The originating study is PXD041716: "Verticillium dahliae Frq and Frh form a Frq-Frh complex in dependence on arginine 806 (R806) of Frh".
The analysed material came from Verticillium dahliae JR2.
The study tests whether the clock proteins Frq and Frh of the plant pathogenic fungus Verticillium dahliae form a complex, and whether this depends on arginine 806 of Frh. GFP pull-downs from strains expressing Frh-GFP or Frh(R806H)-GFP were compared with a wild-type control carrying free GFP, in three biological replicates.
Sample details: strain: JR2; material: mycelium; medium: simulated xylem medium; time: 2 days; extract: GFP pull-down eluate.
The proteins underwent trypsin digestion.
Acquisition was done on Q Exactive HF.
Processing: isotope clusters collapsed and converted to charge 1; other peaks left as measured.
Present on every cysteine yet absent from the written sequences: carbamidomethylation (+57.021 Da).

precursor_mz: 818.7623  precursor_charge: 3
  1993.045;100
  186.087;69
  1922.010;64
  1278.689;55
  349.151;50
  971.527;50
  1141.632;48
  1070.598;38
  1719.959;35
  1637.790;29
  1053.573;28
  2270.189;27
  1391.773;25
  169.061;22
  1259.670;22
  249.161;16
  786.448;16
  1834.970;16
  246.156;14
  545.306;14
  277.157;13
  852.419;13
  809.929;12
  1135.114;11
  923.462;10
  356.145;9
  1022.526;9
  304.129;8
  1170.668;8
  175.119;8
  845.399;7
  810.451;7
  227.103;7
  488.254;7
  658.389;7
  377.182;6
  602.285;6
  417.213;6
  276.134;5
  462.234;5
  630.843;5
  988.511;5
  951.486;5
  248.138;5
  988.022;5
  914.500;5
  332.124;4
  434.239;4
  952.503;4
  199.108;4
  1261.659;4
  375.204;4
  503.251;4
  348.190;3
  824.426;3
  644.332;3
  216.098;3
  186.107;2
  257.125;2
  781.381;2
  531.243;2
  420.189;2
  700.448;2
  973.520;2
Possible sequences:
- GQYLASDTGGILHAVGQGALGIEAR (prob. 0.99)
Elemental formula: C106H172N32O35 | Error: -0.5 ppm | Intensity explained: 75% | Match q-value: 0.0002 | Protein match: Porphobilinogen deaminase (BJF96_g6748, A0A2J8BZ59) | Residues: 206-230 | Precursor neutral mass: 2453.265 Da | Cleavage: one end was not made by the enzyme | Stretches of unproven order: G1-Q2, T8-I11, G18-A19, G21-I22
Annotation: 169.06 is b2-17; 175.12 is y1; 186.09 is b2; 216.10 is internal TGG; 246.16 is y2; 249.16 is internal YL-28; 257.13 is internal QGA; 277.16 is internal YL; 332.12 is b3-17; 348.19 is internal YLA; 349.15 is b3; 375.20 is y3; 434.24 is a4; 462.23 is b4; 545.31 is y5; 630.84 is y13-18(2+); 658.39 is y6; 786.45 is y8; 914.50 is y9; 952.50 is y20-18(2+); 971.53 is y10; 988.02 is y21-18(2+); 988.51 is y21-17(2+); 1053.57 is y22(2+); 1070.60 is y11; 1141.63 is y12; 1261.66 is y13-17; 1278.69 is y13; 1391.77 is y14; 1719.96 is y18; 1834.97 is y19; 1922.01 is y20; 1993.05 is y21